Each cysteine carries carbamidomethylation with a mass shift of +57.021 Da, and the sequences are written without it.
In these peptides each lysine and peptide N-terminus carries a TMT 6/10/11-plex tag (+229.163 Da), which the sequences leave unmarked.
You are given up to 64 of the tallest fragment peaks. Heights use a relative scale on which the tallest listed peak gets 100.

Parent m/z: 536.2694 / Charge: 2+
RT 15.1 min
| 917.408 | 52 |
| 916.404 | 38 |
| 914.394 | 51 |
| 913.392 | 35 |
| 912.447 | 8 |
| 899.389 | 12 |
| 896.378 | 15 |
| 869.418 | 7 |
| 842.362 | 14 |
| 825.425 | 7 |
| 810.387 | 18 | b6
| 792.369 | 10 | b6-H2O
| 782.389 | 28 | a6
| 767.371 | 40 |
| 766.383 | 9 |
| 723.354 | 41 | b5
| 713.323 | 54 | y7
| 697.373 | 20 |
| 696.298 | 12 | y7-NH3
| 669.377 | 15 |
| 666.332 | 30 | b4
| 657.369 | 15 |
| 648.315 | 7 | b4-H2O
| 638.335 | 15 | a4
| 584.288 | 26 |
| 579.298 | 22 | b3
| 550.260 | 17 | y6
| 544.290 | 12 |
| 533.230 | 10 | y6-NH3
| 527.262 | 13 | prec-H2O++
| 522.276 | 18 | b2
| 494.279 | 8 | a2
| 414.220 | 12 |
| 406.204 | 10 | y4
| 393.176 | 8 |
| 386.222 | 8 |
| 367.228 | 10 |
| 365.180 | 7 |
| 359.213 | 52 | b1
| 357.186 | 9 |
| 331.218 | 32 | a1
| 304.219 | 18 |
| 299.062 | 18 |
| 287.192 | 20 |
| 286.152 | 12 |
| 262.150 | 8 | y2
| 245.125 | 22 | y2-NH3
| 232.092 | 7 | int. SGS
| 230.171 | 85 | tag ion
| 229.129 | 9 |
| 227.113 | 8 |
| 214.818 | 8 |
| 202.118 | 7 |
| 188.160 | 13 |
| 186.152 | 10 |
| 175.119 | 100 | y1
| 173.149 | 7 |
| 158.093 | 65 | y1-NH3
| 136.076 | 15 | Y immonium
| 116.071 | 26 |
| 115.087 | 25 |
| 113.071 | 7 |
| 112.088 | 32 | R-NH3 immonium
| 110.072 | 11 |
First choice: EYGSGSSR
Match confidence: very strong
Mods: only the fixed ones
Molecular formula: C41[13C]4H71N12[15N]O17
Monoisotopic mass: 1070.5195 Da
Cleavages seen: 7 of 7
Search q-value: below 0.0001
Protein: Cytoplasmic aconitate hydratase (Aco1, P28271)
Location: 773-780
Taxon: Mus musculus
Precursor neutral mass: 1070.524 Da

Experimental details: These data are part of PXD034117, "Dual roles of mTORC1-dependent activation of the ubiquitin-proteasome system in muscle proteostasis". Species of origin: Mus musculus. Sample conditions: material: skeletal muscle. The protein sample was treated with trypsin for digestion. Instrument | Q Exactive HF.